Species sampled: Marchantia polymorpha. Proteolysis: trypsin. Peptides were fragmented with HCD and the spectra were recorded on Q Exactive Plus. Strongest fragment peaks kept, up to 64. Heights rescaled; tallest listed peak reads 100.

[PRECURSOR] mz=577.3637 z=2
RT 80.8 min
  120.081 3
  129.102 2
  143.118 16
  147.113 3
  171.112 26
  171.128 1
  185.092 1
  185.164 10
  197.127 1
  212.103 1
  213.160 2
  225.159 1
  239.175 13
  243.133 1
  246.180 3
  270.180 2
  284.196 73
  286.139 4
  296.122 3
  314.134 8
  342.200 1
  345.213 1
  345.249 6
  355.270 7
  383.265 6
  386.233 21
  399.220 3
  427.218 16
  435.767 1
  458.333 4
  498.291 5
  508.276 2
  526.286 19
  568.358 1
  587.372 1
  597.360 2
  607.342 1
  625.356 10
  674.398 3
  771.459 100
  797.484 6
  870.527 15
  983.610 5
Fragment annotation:
m/z 147.113: y1
m/z 246.180: y2
m/z 345.249: y3
m/z 458.333: y4
m/z 587.372: y5
m/z 771.459: y7
m/z 386.233: y7++
m/z 870.527: y8
m/z 435.767: y8++
m/z 983.610: y9
m/z 171.112: b2
m/z 284.196: b3
m/z 383.265: b4
m/z 129.102: y1-H2O
m/z 143.118: a2
m/z 355.270: a4
m/z 568.358: p-H2O++
m/z 185.092: PS internal
m/z 185.164: LV-CO internal
m/z 197.127: VP internal
m/z 213.160: LV internal
m/z 243.133: EI internal
m/z 296.122: PSE-H2O internal
m/z 314.134: PSE internal
m/z 342.200: EIV internal
m/z 427.218: PSEI internal
m/z 526.286: PSEIV internal
m/z 625.356: PSEIVV internal
Best candidate: GLLVPSEIVVK (prob. 99%)
Chemical formula: C54H96N12O15; Calculated mass: 1152.7118 Da; Error: +0.9 ppm; Backbone bonds with an ion: 8 of 10; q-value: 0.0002